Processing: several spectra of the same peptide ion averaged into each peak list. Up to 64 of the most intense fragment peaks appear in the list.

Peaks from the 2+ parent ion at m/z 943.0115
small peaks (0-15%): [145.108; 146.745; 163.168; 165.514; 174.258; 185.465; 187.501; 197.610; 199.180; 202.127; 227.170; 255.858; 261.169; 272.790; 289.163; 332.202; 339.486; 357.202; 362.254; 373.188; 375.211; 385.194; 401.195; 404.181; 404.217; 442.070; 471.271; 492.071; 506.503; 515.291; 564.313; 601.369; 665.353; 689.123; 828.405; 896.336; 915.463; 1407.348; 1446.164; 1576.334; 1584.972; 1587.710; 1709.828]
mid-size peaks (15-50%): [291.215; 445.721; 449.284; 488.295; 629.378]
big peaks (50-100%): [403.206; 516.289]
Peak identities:
- 291.215: y1 +K[iTRAQ4plex]
- 362.254: y2 +A
- 449.284: y3 +S
- 564.313: y4 +D
- 665.353: y5 +T
- 828.405: y6 +Y
- 915.463: y7 +S
- 202.127: b1 +[iTRAQ4plex]-G
- 289.163: b2 +S
- 403.206: b3 +N
- 516.289: b4 +I
- 629.378: b5 +I
- 385.194: b3-H2O
- 261.169: a2
- 375.211: a3
- 488.295: a4
- 145.108: cleaved tag
Assignment: [iTRAQ4plex]-GSNIIILDSYTDSAK[iTRAQ4plex] - high, 99%
Modified residues: an iTRAQ 4-plex tag on the N-terminus and an iTRAQ 4-plex tag on K15 | Chemical formula: C77[13C]6H137N19[15N]2O28 | Calculated monoisotopic mass: 1884.0084 Da | Share of listed intensity explained: 78% | Species: Arabidopsis thaliana | Order taken from the database: I6-D8

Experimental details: Organism of origin: Arabidopsis thaliana. Dissociation method: HCD.